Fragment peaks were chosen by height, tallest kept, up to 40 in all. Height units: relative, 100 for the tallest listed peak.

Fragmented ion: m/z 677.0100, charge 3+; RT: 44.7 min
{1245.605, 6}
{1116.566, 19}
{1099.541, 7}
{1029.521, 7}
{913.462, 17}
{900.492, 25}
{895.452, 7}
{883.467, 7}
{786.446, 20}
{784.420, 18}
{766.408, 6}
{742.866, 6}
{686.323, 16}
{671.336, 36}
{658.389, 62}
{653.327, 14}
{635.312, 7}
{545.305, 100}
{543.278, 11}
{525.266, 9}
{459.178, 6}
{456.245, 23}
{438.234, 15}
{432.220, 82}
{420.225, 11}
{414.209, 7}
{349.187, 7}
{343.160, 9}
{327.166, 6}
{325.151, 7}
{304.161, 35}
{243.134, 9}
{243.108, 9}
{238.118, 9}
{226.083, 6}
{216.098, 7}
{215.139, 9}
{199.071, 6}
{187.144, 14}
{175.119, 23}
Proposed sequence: PSASLSQLESQ[Deamidated]NQLLQER (near certain, 98%)
PTMs: deamidation on Q11
Elemental formula: C84H141N25O33
Calculated monoisotopic mass: 2028.0124 Da
Matched intensity: 87%
Cleavages seen: 13 of 17
From protein: Cingulin (CGN, Q9P2M7)
Residues: 1043-1060
Observed mass: 2028.008 Da
Residues the ladder does not order: P1-S4, S10-Q11
Labelled peaks:
y(1) +R: 175.119
y(2) +E: 304.161
y(3) +Q: 432.220
y(4) +L: 545.305
y(5) +L: 658.389
y(6) +Q: 786.446
y(7) +N: 900.492
y(9) +SQ[Deamidated]: 1116.566
y(10) +E: 1245.605
b(4): 343.160
b(5) +L: 456.245
b(6) +S: 543.278
b(7) +Q: 671.336
b(8) +L: 784.420
b(9) +E: 913.462
y(3)-H2O: 414.209
y(7)-NH3: 883.467
y(9)-NH3: 1099.541
b(3)-H2O: 238.118
b(4)-H2O: 325.151
b(5)-H2O: 438.234
b(6)-H2O: 525.266
b(7)-H2O: 653.327
b(8)-H2O: 766.408
b(9)-H2O: 895.452
int LE-CO: 215.139
int SQ: 216.098
int NQ: 243.108
int LE: 243.134

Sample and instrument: Sample from Homo sapiens. Proteins were proteolysed with trypsin. How were the ions fragmented? By HCD.